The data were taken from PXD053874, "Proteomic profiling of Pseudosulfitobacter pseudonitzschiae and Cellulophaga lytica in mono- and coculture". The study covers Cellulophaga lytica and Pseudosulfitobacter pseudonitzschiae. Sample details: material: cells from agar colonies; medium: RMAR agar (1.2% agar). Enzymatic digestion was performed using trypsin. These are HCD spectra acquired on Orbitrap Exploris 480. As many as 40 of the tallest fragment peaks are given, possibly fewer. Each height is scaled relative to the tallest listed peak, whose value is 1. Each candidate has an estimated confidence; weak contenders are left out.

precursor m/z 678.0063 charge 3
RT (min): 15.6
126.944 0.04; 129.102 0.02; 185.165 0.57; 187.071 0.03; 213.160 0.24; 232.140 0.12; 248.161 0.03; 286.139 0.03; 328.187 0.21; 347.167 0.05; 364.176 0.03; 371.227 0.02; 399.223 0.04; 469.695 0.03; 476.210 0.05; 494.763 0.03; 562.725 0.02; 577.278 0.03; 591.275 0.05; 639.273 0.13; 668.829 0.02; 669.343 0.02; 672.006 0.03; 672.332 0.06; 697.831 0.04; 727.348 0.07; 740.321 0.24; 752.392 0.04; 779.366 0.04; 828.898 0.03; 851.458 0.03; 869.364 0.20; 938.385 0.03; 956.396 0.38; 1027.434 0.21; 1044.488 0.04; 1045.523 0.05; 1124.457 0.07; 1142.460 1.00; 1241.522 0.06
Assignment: QRVDNNPYGHVNYVQTK
Certainty: probable, 90%
Modified residues: none
Theoretical neutral mass: 2030.9922 Da
Backbone bonds with an ion: 8 of 16
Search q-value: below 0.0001
Protein match: Peptidase M16 domain protein (Celly_2535, F0RIK8)
Location: 169-185
Identified fragments:
129.102	y1-H2O+
248.161	y2+
364.176	b6++
494.763	y8++
591.275	b10++
672.006	parent-H2O+++
672.332	parent-NH3+++
697.831	b12++
727.348	b6+
752.392	y6+
779.366	b13++
828.898	b14++
851.458	y7+
1044.488	b9+